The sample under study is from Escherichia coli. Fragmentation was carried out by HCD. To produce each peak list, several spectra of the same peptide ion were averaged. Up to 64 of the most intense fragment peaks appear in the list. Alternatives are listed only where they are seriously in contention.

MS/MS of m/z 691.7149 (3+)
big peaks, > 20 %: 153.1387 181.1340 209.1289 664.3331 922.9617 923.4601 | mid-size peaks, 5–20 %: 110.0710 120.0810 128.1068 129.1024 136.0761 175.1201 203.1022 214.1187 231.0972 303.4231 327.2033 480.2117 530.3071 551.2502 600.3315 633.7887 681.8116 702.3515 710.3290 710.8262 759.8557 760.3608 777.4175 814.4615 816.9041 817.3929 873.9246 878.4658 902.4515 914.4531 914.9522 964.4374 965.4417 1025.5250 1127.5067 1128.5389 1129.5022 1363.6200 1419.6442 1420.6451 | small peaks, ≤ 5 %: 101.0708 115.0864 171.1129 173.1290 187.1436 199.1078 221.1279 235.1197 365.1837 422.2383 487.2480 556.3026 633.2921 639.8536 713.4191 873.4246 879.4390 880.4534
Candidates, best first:
1) TEKFKVITTFTIIADM[+15.9949]AK [90%]
Molecular formula: C95H157N21O28S
Calculated monoisotopic mass: 2072.1228 Da
Bonds covered: 8 of 17
Residues whose order the peaks leave open: T1-E2, K3-T9, M16-K18
Ion assignments: 120.0810 imm F, 129.1024 y1-H2O, 203.1022 a2, 231.0972 b2, 365.1837 y3, 480.2117 y4, 487.2480 y5-CH4SO, 551.2502 y5, 600.3315 y6-CH4SO, 639.8536 b11-H2O²⁺, 664.3331 y6, 713.4191 y7-CH4SO, 777.4175 y7, 814.4615 y8-CH4SO, 878.4658 y8, 1025.5250 y9